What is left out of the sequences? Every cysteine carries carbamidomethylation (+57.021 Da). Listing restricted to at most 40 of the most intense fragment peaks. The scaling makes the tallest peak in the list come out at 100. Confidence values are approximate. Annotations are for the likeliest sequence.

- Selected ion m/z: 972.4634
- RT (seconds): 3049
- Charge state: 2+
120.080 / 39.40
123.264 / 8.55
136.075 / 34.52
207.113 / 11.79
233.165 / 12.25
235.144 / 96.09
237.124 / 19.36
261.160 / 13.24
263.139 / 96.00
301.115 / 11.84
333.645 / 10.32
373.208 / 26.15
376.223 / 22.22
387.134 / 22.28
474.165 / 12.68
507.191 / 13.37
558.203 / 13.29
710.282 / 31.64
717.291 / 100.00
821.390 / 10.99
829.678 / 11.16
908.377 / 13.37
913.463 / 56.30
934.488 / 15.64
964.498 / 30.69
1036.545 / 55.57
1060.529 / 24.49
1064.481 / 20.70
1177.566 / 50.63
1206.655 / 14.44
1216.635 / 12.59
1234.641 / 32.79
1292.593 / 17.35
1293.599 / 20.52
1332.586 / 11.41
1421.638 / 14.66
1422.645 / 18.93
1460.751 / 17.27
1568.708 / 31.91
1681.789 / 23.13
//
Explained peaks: 237.12 -> y2 +FA, 710.28 -> y6, 908.38 -> y8 +PT, 1064.48 -> y9 +R, 1177.57 -> y10 +L, 1292.59 -> y11 +D, 1421.64 -> y12 +E, 1568.71 -> y13 +F, 1681.79 -> y14 +L, 263.14 -> b2 +VY, 376.22 -> b3 +L, 1036.55 -> b8, 1234.64 -> b10 +PT, 1460.75 -> b12 +PE, 1216.64 -> b10-H2O, 235.14 -> a2, 1206.66 -> a10, 233.17 -> internal LF-CO, 261.16 -> internal LF, 387.13 -> internal PEC, 474.17 -> internal PECS, 120.08 -> immonium F, 136.08 -> immonium Y, 1293.60 -> y11 M+1, 1422.65 -> y12 M+1
Best match: VYLFEDLRPTPECSFA (very high)
PTMs: only the fixed ones | Mass error: -0.6 ppm | Explained intensity: 68% | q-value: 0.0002

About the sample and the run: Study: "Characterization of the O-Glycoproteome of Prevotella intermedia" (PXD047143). The sample was obtained from Prevotella intermedia ATCC 25611 = DSM 20706. Recorded for this sample: strain: ATCC 25611. Cleavage enzyme: trypsin. For these measurements the instrument was Orbitrap Fusion Lumos.